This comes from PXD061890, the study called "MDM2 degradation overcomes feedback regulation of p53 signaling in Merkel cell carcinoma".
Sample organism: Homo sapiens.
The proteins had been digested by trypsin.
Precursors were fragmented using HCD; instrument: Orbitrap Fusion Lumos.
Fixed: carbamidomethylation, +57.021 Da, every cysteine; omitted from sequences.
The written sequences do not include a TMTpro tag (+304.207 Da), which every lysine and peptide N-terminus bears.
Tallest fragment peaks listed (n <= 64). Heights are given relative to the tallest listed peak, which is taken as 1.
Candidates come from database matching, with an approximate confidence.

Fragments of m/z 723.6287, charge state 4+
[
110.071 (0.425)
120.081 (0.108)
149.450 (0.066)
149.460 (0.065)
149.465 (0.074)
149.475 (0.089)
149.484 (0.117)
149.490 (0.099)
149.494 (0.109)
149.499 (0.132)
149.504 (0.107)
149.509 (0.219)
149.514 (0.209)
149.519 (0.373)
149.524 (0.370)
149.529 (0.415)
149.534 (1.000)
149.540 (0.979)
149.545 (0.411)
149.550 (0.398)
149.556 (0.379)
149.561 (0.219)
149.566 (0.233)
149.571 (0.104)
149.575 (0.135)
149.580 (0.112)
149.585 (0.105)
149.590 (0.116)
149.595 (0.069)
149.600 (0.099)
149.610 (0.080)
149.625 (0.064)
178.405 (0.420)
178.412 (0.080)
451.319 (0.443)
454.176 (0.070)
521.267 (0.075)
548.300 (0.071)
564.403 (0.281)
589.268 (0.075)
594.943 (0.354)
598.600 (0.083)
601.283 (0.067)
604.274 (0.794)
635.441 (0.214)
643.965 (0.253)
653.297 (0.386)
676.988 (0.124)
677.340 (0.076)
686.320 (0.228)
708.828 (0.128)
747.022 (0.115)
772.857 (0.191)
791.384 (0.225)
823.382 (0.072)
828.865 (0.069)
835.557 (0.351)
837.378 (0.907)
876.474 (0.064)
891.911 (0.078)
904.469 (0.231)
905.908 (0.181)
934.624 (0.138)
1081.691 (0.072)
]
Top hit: NEENLHCSQQEHFVLSALK (prob. 99%)
Error: -1.2 ppm
Backbone bonds with an ion: 15 of 18
Protein: N-acetyltransferase ESCO2 (ESCO2, Q56NI9)
Position in protein: 43-61
Protein's organism: Homo sapiens
Precursor neutral mass: 2890.486 Da
Ion assignments: 451.319 -> y1, 564.403 -> y2, 635.441 -> y3, 835.557 -> y5, 934.624 -> y6, 1081.691 -> y7, 548.300 -> b2, 677.340 -> b3, 791.384 -> b4, 904.469 -> b5, 521.267 -> b6²⁺, 601.283 -> b7²⁺, 708.828 -> b9²⁺, 772.857 -> b10²⁺, 837.378 -> b11²⁺, 905.908 -> b12²⁺, 604.274 -> b12³⁺, 653.297 -> b13³⁺, 686.320 -> b14³⁺, 828.865 -> b11-NH3²⁺, 876.474 -> a5, 110.071 -> immonium H, 120.081 -> immonium F